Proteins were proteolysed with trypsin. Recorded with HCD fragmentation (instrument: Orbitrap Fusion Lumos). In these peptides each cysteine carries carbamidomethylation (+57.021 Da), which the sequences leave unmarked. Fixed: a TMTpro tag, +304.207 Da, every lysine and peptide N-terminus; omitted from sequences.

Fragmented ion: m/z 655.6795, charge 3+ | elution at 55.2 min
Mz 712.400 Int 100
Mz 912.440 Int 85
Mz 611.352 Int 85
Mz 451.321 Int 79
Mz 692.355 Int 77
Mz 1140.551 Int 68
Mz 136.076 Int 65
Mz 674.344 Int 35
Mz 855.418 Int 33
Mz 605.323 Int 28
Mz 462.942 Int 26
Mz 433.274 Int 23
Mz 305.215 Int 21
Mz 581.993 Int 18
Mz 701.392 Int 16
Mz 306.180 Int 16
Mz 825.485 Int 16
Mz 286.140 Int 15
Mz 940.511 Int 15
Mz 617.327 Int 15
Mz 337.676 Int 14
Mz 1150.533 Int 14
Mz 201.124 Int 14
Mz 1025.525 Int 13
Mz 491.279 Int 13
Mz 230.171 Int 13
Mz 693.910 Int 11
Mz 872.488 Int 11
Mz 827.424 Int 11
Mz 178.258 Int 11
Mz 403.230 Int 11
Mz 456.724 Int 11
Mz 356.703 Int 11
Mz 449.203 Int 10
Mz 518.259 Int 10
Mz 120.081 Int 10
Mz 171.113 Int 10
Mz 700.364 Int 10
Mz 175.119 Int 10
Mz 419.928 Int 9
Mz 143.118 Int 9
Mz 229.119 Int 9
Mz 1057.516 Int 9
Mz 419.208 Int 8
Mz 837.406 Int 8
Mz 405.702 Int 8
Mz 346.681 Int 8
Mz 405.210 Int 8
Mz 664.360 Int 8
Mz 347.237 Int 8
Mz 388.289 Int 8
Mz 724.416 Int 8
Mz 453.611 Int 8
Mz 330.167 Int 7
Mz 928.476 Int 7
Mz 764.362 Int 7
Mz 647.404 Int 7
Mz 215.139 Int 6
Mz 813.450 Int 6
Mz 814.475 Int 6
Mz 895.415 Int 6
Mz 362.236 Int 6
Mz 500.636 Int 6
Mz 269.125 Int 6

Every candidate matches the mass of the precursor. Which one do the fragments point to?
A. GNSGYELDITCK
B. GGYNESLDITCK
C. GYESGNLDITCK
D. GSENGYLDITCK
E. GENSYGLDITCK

It is E, GENSYGLDITCK. b and y ion matches: 11 for A, 12 for B, 11 for C, 12 for D and 15 for E.

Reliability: 99%
Peak labels:
y3: 712.400
b6: 912.440
y2: 611.352
y1: 451.321
b4: 692.355
b8: 1140.551
Y immonium: 136.076
b4-18: 674.344
b5: 855.418
b3: 605.323
intact tag: 305.215
y2^2+: 306.180
y4: 825.485
internal GLD: 286.140
y5: 940.511
internal LD-28: 201.124
b7: 1025.525
b2: 491.279
a5: 827.424
y3^2+: 356.703
internal YGLD: 449.203
internal GL: 171.113
internal GL-28: 143.118
internal LD: 229.119
b5-18: 837.406
a4: 664.360
internal DIT: 330.167
internal IT: 215.139
b6-17: 895.415
b1: 362.236